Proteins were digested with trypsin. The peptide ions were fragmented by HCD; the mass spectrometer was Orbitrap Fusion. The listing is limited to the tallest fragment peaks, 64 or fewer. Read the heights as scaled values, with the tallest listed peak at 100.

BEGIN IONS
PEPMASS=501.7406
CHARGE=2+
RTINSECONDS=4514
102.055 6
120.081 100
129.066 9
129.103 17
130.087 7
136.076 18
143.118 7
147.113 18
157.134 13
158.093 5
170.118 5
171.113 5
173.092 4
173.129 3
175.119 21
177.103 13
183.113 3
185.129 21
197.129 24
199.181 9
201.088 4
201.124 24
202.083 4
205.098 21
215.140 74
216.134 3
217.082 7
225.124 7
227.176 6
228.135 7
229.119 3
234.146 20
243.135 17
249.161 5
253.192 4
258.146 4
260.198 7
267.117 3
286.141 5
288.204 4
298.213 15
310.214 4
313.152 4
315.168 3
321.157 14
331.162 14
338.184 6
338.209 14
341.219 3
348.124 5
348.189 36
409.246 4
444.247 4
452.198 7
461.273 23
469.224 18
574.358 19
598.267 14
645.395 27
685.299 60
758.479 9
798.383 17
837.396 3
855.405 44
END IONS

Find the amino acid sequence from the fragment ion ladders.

The precursor at m/z 501.7406, charge 2+, has a neutral mass of 1001.467 Da.

y series, reading in from the C-terminus, initial value water plus a proton (19.018):
y1 175.119: +156.101 = R
y2 338.184: +163.065 = Y
y3 469.224: +131.040 = M
y4 598.267: +129.043 = E
y5 685.299: +87.032 = S
y6 798.383: +113.084 = L/I
y7 855.405: +57.022 = G
Delta (MH+ - last y): 147.07 = F

Matched peptide: FGLSEMYR. Calculated mass: 1001.464 Da. Note that the steps do not separate L from I.

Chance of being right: 99%
Peak annotations:
mz,ion
175.119,y1
338.184,y2
469.224,y3
598.267,y4
685.299,y5
798.383,y6
855.405,y7
205.098,b2
158.093,y1-NH3
321.157,y2-NH3
452.198,y3-NH3
837.396,y7-H2O
177.103,a2
258.146,internal GLS
348.124,internal SEM
102.055,imm(E)
120.081,imm(F)
136.076,imm(Y)
Probable second peptide in the scan: EIIALINSK [z=2] - y1 147.113, y2 234.146, b2 243.135, y3 348.189, y4 461.273, y5 574.358, y6 645.395, y7 758.479